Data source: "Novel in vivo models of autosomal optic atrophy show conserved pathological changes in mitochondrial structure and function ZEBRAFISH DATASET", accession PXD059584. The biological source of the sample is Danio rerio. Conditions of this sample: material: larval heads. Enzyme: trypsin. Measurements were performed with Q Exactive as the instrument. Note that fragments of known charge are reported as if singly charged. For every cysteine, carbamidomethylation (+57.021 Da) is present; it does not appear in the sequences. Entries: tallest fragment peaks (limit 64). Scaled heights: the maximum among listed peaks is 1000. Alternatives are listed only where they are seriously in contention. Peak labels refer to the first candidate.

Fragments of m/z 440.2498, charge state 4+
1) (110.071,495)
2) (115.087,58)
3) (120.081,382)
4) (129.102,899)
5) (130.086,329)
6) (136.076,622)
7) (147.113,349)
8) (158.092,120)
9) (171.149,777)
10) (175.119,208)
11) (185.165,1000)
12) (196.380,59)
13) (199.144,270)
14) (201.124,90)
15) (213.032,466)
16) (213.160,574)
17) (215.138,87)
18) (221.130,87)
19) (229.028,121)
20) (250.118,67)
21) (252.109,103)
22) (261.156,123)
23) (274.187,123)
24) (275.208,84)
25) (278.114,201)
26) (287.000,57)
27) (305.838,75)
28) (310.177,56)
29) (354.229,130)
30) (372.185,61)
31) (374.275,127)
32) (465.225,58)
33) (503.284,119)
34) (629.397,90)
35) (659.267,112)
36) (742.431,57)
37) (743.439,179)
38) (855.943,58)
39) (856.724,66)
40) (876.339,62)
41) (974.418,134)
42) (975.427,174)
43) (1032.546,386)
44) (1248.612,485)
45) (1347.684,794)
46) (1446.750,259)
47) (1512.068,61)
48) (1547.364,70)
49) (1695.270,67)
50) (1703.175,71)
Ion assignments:
mz,ion
147.113,y1 +K
275.208,y2 +K
374.275,y3 +V
1032.546,y9
1248.612,y11 +TD
1347.684,y12 +V
1446.750,y13 +V
213.160,b2 +VL
129.102,y1-H2O
130.086,y1-NH3
185.165,a2
Sequence: VLVVVTDGRSQDDVKK
Confidence: 0.99
PTMs: none
Elemental formula: C75H132N22O26
Matched intensity: 46%
Protein: Collagen alpha-1(XII) chain (col12a1a, A0AB32TBL0)
Species: Danio rerio
Neutral mass: 1756.970 Da